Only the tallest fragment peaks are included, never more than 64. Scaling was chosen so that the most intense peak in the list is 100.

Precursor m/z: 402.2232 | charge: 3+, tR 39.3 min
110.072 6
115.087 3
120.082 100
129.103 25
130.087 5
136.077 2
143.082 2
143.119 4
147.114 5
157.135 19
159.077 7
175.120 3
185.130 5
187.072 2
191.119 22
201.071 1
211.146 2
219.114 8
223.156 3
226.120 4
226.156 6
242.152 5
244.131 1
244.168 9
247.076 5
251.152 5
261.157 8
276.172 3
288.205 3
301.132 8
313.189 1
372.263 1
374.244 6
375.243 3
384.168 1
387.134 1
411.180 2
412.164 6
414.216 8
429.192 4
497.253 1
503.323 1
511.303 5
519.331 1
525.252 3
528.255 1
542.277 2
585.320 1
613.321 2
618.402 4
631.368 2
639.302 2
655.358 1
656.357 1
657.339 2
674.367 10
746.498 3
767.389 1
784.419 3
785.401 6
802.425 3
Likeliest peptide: FAALQYHINK, confident, 99%
Mods: none | Chemical formula: C57H85N15O14 | Error: +6.4 ppm | Matched intensity: 75% | Bond coverage: 7 of 9
Explained peaks: 110.07 [immonium H], 115.09 [int. AA-CO], 120.08 [immonium F], 129.10 [y1-H2O], 130.09 [y1-NH3], 136.08 [immonium Y], 143.08 [int. AA], 147.11 [y1], 157.14 [int. AL-CO], 185.13 [int. AL], 191.12 [a2], 219.11 [b2], 223.16 [int. HI-CO], 242.15 [int. LQ], 244.13 [y2-NH3], 251.15 [int. HI], 261.16 [y2], 301.13 [int. YH], 313.19 [int. ALQ], 374.24 [y3], 414.22 [int. YHI], 429.19 [int. QYH], 511.30 [y4], 542.28 [int. LQYH], 657.34 [y5-NH3], 674.37 [y5], 785.40 [y6-NH3], 802.43 [y6]

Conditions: Sample from Homo sapiens. For these spectra the fragmentation method was HCD.